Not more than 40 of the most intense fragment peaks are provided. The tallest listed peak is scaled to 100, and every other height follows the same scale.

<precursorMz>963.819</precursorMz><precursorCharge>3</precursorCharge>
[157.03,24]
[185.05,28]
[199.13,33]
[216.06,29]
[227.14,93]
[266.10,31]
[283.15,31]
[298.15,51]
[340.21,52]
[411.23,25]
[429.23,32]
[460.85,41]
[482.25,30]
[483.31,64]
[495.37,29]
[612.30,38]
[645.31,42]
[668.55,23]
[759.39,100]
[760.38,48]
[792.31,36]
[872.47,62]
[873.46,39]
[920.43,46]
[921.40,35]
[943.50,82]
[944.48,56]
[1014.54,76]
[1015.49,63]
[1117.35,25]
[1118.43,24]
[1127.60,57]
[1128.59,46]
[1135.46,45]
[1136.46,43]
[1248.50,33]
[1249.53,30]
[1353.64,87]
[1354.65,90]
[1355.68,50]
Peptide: SPLMSEFQSQISSNPELAAIFESIQK[Label:13C(6)15N(2)]
Conf.: 99%
PTMs: a heavy SILAC label on K26
Calculated mass: 2888.4357 Da
Matched intensity: 75%
Observed mass: 2888.435 Da
Peak identities:
283.15 → y2
483.31 → y4
612.30 → y5
759.39 → y6
872.47 → y7
943.50 → y8
1014.54 → y9
1127.60 → y10
1353.64 → y12
185.05 → b2
298.15 → b3
429.23 → b4
645.31 → b6
792.31 → b7
920.43 → b8
1135.46 → b10
1248.50 → b11
411.23 → b4-H2O
495.37 → b9-H2O++
1117.35 → b10-H2O
157.03 → a2
668.55 → b12++ or y12-H2O++
760.38 → y6 isotope
873.46 → y7 isotope
944.48 → y8 isotope
1015.49 → y9 isotope
1128.59 → y10 isotope
1249.53 → b11 isotope
1354.65 → y12 isotope

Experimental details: The sample was taken from Homo sapiens. Spectrometer: Orbitrap Fusion. Fragments were measured at unit resolution, so match them within 0.5 m/z.